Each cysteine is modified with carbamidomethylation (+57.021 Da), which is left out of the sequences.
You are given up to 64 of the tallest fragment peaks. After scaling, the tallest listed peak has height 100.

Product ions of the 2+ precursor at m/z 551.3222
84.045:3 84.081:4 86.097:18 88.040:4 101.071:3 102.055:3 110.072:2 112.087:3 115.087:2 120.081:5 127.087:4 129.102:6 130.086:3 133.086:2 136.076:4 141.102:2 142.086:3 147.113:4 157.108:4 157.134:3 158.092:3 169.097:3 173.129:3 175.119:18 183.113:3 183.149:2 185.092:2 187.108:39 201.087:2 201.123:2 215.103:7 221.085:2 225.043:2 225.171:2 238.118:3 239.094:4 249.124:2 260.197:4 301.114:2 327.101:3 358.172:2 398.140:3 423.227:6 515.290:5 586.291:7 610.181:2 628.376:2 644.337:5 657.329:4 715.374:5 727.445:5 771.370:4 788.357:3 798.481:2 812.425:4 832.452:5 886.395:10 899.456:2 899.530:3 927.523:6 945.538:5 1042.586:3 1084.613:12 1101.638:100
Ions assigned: 84.045 (imm. E-18), 86.097 (imm. L/I), 102.055 (imm. E), 112.087 (imm. R-17), 157.108 (y1-18), 158.092 (y1-17), 175.119 (y1), 358.172 (y3-17), 628.376 (b6), 727.445 (b7), 798.481 (b8), 832.452 (y8), 899.530 (a9), 927.523 (b9), 945.538 (y9), 1101.638 (p)
ID: RISAISVAER 0.99
Modified residues: none
Monoisotopic mass: 1100.6302 Da
Precursor mass error: -0.3 ppm
Bond coverage: 6 of 9
Measured neutral mass: 1100.630 Da
Stretches of unproven order: S3-S6

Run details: The study's record names Homo sapiens and Mus musculus. Conditions of this sample: strain: C2 myotubes; material: myotube lysate pull-down eluate (gel band). The peptides result from digestion with trypsin. Data were collected on Q Exactive. Note that fragments of known charge are reported as if singly charged.